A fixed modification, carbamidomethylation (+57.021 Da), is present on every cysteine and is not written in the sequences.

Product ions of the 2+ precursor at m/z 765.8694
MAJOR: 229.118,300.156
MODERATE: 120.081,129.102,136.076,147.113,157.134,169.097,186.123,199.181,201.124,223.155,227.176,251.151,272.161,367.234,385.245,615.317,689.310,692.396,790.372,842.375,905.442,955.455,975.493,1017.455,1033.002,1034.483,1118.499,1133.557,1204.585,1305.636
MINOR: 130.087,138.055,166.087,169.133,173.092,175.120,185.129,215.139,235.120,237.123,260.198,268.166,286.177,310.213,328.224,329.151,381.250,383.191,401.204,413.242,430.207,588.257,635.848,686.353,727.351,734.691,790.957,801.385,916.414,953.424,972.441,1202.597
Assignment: IDAITTDDAGKTYF
Confidence: 0.99
Lower-ranked matches: none close
Chemical formula: C68H103N15O25
Precursor mass error: -0.5 ppm
Cleavage: one end was not made by the enzyme
Residues the ladder does not order: I1-D2, T6-D7, G10-T12
Labelled peaks: 300.16 -> b3 | 229.12 -> b2 | 136.08 -> immonium Y | 1118.50 -> y10 | 120.08 -> immonium F | 385.25 -> a4 | 1017.46 -> y9 | 157.13 -> int(AI-CO) | 201.12 -> a2 | 186.12 -> int(GK) | 615.32 -> y5 | 272.16 -> a3 | 916.41 -> b9 | 686.35 -> y6 | 166.09 -> y1 | 215.14 -> int(IT) | 401.20 -> int(DAIT) | 1202.60 -> b12 | 801.39 -> y7 | 413.24 -> b4 | 286.18 -> int(AIT) | 268.17 -> int(AIT-H2O) | 329.15 -> y2 | 185.13 -> int(AI)

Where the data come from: The sample material stems from Dicentrarchus labrax. Sample conditions: material: blood serum. Proteins were cut into peptides with trypsin. Source instrument: Orbitrap Exploris 480.